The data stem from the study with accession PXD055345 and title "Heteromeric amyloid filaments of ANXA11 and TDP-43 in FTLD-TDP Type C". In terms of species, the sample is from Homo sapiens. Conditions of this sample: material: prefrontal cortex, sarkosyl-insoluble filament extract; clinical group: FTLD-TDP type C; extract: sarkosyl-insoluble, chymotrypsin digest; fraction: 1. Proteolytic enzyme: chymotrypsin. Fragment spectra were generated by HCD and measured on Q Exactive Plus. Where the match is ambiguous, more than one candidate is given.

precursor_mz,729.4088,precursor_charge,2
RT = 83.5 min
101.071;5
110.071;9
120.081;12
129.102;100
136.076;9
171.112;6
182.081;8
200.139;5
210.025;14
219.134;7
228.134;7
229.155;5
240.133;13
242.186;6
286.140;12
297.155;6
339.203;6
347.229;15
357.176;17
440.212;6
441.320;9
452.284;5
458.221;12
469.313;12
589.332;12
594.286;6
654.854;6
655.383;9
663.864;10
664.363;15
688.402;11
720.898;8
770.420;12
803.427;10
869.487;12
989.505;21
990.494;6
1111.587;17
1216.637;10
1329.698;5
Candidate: KLNIWDVGGQKSL
Match probability: 99%
Precursor mass error: -0.5 ppm
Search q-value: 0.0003
Species: Homo sapiens
Assignments: 101.07 [immonium Q]; 200.14 [LN-CO internal]; 219.13 [y2]; 228.13 [LN internal]; 242.19 [b2]; 339.20 [b3-NH3]; 347.23 [y3]; 441.32 [a4]; 452.28 [b4-NH3]; 469.31 [b4]; 589.33 [y6]; 654.85 [b12-H2O^2+]; 663.86 [b12^2+]; 664.36 [b12^2+ isotope]; 688.40 [y7]; 720.90 [parent-NH3^2+]; 770.42 [b6]; 803.43 [y8]; 869.49 [b7]; 989.51 [y9]; 1111.59 [b10]; 1216.64 [y11]